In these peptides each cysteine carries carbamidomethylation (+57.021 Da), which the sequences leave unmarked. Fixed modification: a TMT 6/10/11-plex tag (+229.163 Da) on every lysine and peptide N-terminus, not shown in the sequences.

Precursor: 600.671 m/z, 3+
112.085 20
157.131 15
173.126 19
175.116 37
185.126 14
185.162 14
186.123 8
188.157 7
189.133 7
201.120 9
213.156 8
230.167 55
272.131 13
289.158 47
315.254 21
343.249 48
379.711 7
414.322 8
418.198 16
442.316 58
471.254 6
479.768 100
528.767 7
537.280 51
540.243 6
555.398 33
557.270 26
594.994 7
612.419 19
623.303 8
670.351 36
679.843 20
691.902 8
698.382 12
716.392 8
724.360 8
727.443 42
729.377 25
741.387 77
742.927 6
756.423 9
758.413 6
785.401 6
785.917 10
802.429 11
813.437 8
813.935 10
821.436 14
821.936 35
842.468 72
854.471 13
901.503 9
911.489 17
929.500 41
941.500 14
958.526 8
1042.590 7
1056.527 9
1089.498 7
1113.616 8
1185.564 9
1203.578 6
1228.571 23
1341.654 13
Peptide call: LVLGDN(+0.98)SLAIRENR
Certainty: confident, 99%
Other contenders: nothing close
Share of listed intensity explained: 88%
Measured neutral mass: 1798.991 Da
Order taken from the database: I10-R11
Labelled peaks:
112.085 20 immonium R-NH3
157.131 15 int LA-CO
173.126 19 int SL-CO
175.116 37 y1
185.126 14 int LA
185.162 14 int VL-CO
186.123 8 ?
188.157 7 ?
189.133 7 ?
201.120 9 int SL
213.156 8 int VL
230.167 55 cleaved tag
272.131 13 y2-NH3
289.158 47 y2
315.254 21 a1
343.249 48 b1
379.711 7 y6^2+
414.322 8 a2
418.198 16 y3
442.316 58 b2
471.254 6 y8-NH3^2+
479.768 100 y8^2+
528.767 7 y9-NH3^2+
537.280 51 y9^2+
540.243 6 ?
555.398 33 b3
557.270 26 y4-NH3
594.994 7 precursor-NH3^3+
612.419 19 b4
623.303 8 y11^2+
670.351 36 y5-NH3
679.843 20 y12^2+
691.902 8 b11^2+
698.382 12 ?
716.392 8 ?
724.360 8 ?
727.443 42 b5
729.377 25 y13^2+
741.387 77 y6-NH3
742.927 6 ?
756.423 9 b12^2+
758.413 6 y6
785.401 6 ?
785.917 10 ?
802.429 11 ?
813.437 8 b13^2+
813.935 10 b13^2+ M+1
821.436 14 ?
821.936 35 ?
842.468 72 b6
854.471 13 y7-NH3
901.503 9 a7
911.489 17 b7-H2O
929.500 41 b7
941.500 14 y8-NH3
958.526 8 y8
1042.590 7 b8
1056.527 9 y9-NH3
1089.498 7 ?
1113.616 8 b9
1185.564 9 ?
1203.578 6 ?
1228.571 23 y11-NH3
1341.654 13 y12-NH3

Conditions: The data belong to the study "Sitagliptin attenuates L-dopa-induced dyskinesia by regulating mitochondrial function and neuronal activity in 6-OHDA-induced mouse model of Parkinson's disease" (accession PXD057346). The sample was prepared from Mus musculus. Sample details: run type: fraction series; material: striatum; mixed conditions: vehicle + L-dopa and sitagliptin + L-dopa; fraction: fraction 09. Proteolysis: trypsin. The measurements used Orbitrap Exploris 240 as the mass spectrometer and HCD for fragmentation.